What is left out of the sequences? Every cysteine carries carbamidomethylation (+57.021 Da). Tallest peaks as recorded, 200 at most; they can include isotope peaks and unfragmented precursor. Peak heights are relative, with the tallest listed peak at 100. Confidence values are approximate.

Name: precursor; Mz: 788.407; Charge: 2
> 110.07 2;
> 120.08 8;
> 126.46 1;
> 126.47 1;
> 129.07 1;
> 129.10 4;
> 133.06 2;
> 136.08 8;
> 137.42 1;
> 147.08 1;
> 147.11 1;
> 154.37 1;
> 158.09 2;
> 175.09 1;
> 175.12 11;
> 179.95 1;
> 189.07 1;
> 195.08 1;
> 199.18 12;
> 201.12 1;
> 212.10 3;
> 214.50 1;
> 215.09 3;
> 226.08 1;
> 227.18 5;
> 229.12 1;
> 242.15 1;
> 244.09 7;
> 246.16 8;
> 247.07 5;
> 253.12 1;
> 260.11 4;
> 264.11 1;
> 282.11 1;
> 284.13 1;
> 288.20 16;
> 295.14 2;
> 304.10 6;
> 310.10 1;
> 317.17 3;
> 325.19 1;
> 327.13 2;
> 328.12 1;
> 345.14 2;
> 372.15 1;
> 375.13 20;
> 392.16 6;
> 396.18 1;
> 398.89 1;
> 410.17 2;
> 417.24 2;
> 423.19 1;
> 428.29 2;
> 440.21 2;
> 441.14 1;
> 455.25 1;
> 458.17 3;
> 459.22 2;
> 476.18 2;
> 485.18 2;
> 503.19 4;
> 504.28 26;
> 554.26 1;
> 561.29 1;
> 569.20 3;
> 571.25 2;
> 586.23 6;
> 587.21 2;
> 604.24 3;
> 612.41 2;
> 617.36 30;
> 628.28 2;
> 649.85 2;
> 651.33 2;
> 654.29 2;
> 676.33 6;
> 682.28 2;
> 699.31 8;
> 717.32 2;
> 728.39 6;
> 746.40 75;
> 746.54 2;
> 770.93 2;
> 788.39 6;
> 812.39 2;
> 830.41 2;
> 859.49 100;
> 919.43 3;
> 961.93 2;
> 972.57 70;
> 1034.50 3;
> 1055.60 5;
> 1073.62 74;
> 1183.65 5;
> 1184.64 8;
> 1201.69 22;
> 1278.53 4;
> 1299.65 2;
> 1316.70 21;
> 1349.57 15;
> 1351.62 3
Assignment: AGMDQTLIELSELR [secure, 99%]
Intensity explained: 78%; Cleavages seen: 12 of 13; Source protein: Cytoskeleton assembly control protein SLA2 (SMACR_05400, A0A8S8ZMF4); Taxon: Sordaria macrospora; Stretches of unproven order: A1-G2
Peak assignments: b2 = 129.07; y1-NH3 = 158.09; y1 = 175.12; internal GM = 189.07; internal LI-CO = 199.18; internal LS = 201.12; internal LI = 227.18; internal DQ = 244.09; internal MD = 247.07; b3 = 260.11; y2 = 288.20; internal GMD = 304.10; internal DQT-H2O = 327.13; internal DQT = 345.14; b4 = 375.13; y3 = 417.24; internal MDQT = 476.18; b5-H2O = 485.18; b5 = 503.19; y4 = 504.28; b6-H2O = 586.23; b6-NH3 = 587.21; b6 = 604.24; y5 = 617.36; y11-H2O²⁺ = 649.85; b7-H2O = 699.31; b7 = 717.32; y6-H2O = 728.39; y6 = 746.40; b8-H2O = 812.39; b8 = 830.41; y7 = 859.49; y8 = 972.57; y9-H2O = 1055.60; y9 = 1073.62; y10-NH3 = 1184.64; y10 = 1201.69; y11 = 1316.70

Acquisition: Sample origin: Sordaria macrospora. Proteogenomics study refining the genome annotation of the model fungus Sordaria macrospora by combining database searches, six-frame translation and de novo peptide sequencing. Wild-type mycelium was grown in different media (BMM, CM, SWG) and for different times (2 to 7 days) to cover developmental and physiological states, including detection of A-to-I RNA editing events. Recorded for this sample: strain: R19027 (wild type); genotype: wild type; genome: PRJNA391581; material: mycelium; time: 7 days; medium: BMM liquid medium; method: trypsin digestion, pH 8. Proteolysis: trypsin.